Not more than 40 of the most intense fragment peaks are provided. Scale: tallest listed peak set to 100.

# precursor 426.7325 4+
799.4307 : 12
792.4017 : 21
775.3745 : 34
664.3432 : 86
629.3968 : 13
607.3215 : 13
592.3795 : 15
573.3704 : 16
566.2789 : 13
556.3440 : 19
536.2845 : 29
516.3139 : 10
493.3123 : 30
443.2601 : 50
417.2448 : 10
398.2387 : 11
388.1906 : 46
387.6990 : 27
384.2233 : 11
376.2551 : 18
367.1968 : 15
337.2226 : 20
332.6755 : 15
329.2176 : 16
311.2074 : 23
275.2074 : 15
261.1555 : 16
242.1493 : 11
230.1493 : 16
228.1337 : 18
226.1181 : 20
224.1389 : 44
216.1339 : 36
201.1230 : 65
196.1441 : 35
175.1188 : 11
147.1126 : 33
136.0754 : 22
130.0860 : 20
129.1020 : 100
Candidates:
#1 SKINLQDLQGAC(+57.02)TKK 99%
Molecular formula: C71H126N22O24S | Calculated monoisotopic mass: 1702.9036 Da | Matched intensity: 65% | Species: Homo sapiens | Neutral mass: 1702.901 Da
Peak identities:
m/z 129.1020: y(1)-H2O
m/z 130.0860: y(1)-NH3
m/z 147.1126: y(1)
m/z 216.1339: b(2)
m/z 228.1337: int(IN)
m/z 230.1493: int(TK)
m/z 242.1493: int(LQ)
m/z 275.2074: y(2)
m/z 311.2074: b(3)-H2O
m/z 329.2176: b(3)
m/z 332.6755: y(6)^2+
m/z 376.2551: y(3)
m/z 387.6990: y(7)-H2O^2+
m/z 388.1906: y(7)-NH3^2+
m/z 443.2601: b(4)
m/z 536.2845: y(4)
m/z 556.3440: b(5)
m/z 566.2789: y(10)-NH3^2+
m/z 607.3215: y(5)
m/z 664.3432: y(6)
m/z 775.3745: y(7)-NH3
m/z 792.4017: y(7)
m/z 799.4307: b(7)

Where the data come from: The biological source of the sample is Homo sapiens. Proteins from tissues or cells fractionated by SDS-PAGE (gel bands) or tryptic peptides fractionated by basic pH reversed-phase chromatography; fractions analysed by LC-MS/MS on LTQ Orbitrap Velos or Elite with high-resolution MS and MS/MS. Conditions of this sample: clinical group: histologically normal; time: fetal; material: testis; extract: basic reversed-phase peptide fractionation; method: basic reversed-phase fractionation, LTQ Orbitrap Elite; fraction: 03. Peptides were generated by digestion with trypsin. Fragmentation used: HCD.